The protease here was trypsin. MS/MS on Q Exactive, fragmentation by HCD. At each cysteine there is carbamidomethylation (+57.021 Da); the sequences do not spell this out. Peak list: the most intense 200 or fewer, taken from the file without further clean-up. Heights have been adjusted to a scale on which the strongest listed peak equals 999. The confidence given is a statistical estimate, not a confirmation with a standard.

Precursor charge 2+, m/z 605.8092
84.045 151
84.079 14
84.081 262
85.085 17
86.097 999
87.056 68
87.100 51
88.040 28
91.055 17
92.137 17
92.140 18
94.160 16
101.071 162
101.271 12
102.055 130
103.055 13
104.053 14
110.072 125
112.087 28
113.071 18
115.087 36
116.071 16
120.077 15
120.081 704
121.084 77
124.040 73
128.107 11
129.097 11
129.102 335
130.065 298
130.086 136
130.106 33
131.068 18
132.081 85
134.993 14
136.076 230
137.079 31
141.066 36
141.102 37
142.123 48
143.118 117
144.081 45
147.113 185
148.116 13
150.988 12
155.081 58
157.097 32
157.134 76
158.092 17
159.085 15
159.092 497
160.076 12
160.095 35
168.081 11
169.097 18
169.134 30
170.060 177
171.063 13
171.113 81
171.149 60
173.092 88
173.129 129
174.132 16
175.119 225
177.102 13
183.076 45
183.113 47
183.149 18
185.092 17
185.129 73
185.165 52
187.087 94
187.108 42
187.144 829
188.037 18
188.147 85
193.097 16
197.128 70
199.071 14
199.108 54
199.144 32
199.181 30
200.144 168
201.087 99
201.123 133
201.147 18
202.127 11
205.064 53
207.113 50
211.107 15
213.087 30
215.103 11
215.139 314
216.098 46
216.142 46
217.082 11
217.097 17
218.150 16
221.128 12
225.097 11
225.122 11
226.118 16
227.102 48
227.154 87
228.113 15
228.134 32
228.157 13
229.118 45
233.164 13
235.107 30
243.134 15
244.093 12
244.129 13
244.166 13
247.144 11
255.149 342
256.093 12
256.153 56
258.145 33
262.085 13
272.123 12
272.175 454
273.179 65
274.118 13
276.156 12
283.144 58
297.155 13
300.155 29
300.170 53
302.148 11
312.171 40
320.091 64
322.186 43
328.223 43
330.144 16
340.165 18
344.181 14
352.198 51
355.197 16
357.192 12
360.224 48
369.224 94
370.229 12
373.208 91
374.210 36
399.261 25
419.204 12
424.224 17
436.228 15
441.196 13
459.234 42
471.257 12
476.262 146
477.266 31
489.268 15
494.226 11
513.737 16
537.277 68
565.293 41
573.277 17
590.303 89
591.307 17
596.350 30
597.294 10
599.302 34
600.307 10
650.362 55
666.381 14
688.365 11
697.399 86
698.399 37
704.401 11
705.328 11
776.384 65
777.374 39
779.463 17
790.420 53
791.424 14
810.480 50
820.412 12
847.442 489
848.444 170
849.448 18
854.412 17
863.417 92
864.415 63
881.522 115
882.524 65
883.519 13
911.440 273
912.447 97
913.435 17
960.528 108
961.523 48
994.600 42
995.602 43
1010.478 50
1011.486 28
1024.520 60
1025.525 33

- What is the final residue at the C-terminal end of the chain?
  Arginine [R].

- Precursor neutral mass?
  (m/z − 1.00728) × 2 = 1209.604 Da.

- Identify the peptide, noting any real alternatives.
  WLGGM[+15.9949]LTNFR, probability 0.99

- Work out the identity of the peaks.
  y1+ 175.119
y2+ 322.186
y3+ 436.228
y4+ 537.277
y5+ 650.362
y7+ 854.412
y8+ 911.440
y9+ 1024.520
b2+ 300.170
b3+ 357.192
y1-NH3+ 158.092
y3-NH3+ 419.204
y7-CH4SO+ 790.420
y8-CH4SO+ 847.442
y9-CH4SO+ 960.528
a2+ 272.175
prec-NH3++ 597.294
int(LGG) 228.134
int(GGM[+15.9949]) 262.085
imm. L/I 86.097
imm. N 87.056
imm. M 104.053
imm. R-NH3 112.087
imm. F 120.081
imm. W 159.092
imm. L/I M+1 87.100
imm. F M+1 121.084
imm. W M+1 160.095
a2+ M+1 273.179
y7-CH4SO+ M+1 791.424
y8-CH4SO+ M+1 848.444
y8-CH4SO+ M+2 849.448
y8+ M+1 912.447
y9-CH4SO+ M+1 961.523
y9+ M+1 1025.525

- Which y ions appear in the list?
  y1, y2, y3, y4, y5, y7, y8 and y9.

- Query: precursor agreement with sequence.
  Against the calculated m/z of 605.8055, the error is +6.1 ppm.

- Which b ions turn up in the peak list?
  b2 and b3.